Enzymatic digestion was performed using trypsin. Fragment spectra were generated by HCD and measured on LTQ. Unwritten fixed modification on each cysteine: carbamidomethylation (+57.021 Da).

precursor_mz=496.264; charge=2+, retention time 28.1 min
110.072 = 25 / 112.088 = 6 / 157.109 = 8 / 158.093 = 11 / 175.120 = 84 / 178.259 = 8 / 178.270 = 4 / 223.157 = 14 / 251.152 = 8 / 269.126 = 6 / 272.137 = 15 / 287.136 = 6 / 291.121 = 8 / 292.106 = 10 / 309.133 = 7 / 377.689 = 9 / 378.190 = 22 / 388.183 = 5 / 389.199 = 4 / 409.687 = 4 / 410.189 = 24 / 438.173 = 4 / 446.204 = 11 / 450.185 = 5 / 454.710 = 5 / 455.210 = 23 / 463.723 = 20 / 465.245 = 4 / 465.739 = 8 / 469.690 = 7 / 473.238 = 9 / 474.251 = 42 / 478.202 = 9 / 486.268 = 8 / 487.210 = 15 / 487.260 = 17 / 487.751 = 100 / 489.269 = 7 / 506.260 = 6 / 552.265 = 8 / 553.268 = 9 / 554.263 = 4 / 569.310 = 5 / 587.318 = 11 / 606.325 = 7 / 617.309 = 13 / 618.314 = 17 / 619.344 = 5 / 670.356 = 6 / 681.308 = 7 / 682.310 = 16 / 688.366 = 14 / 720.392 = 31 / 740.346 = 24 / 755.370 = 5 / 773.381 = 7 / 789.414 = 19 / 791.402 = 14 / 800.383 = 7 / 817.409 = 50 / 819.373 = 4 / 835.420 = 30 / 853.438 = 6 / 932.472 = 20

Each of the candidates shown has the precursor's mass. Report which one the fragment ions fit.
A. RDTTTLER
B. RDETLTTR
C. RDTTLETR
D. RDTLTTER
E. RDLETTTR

Select D (RDTLTTER). Ion types: b and y; matched: 7 for A, 5 for B, 7 for C, 10 for D and 5 for E.

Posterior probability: 99%
Labelled peaks: 112.088 (imm(R-NH3)) | 157.109 (y1-H2O) | 158.093 (y1-NH3) | 175.120 (y1) | 272.137 (b2) | 287.136 (y2-NH3) | 388.183 (y3-NH3) | 486.268 (b4) | 487.260 (prec-H2O²⁺) | 487.751 (prec-NH3²⁺) | 506.260 (y4) | 569.310 (b5-H2O) | 587.318 (b5) | 619.344 (y5) | 670.356 (b6-H2O) | 688.366 (b6) | 720.392 (y6) | 789.414 (a7) | 800.383 (b7-NH3) | 817.409 (b7) | 835.420 (y7)
Likely interfering peptide: GNHEVM[+15.9949]MR, 2+, precursor 495.22. Ions: 309.133 (b3) | 438.173 (b4) | 552.265 (y4) | 681.308 (y5)